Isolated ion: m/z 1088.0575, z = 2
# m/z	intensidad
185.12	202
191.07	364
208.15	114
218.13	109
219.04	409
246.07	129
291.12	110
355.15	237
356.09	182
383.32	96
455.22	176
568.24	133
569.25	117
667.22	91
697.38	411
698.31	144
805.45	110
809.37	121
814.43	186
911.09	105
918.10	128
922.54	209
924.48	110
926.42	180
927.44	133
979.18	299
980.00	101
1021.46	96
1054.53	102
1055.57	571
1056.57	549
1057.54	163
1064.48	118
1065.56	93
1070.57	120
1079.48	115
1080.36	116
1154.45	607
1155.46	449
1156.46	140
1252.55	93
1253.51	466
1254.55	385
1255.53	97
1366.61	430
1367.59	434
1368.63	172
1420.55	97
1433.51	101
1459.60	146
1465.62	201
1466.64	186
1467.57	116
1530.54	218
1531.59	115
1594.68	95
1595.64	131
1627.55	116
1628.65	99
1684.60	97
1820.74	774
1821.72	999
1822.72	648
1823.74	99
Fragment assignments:
ion	m/z
y1 +R(+10)	185.12
y3 +VV	383.32
y6 +QGE	697.38
y8 +ND	926.42
y9 +E	1055.57
y10 +V	1154.45
y11 +V	1253.51
y12 +L	1366.61
y13 +V	1465.62
y14 +E	1594.68
y16 +PE	1820.74
y16++	911.09
y17++ +K(+8)	979.18
b2 +M(ox)A	219.04
b3 +K(+8)	355.15
b7	809.37
b8 +L	922.54
b9 +V	1021.46
a2	191.07
y6 13C	698.31
y8 13C	927.44
y10 13C	1155.46
y11 13C	1254.55
y12 13C	1367.59
y13 13C	1466.64
y16 13C	1821.72
Best match: M(ox)AK(+8)PEEVLVVENDQGEVVR(+10) (99%)
Formula: C79[13C]12H153N19[15N]6O33S
Calculated mass: 2174.1008 Da
Mass error: -0.2 ppm
Matched intensity: 60%
Cleavages seen: 12 of 18
Protein: Exportin-1 (XPO1, O14980)
Observed mass: 2174.100 Da
Stretches of unproven order: M1-A2, P4-E5, N12-D13, Q14-E16

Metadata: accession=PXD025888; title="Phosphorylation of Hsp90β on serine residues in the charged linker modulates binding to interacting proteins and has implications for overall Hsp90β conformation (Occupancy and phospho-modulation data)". Taxon: Homo sapiens. Mass spectrometer: Orbitrap Fusion. Fragments were measured at unit resolution, so match them within 0.5 m/z.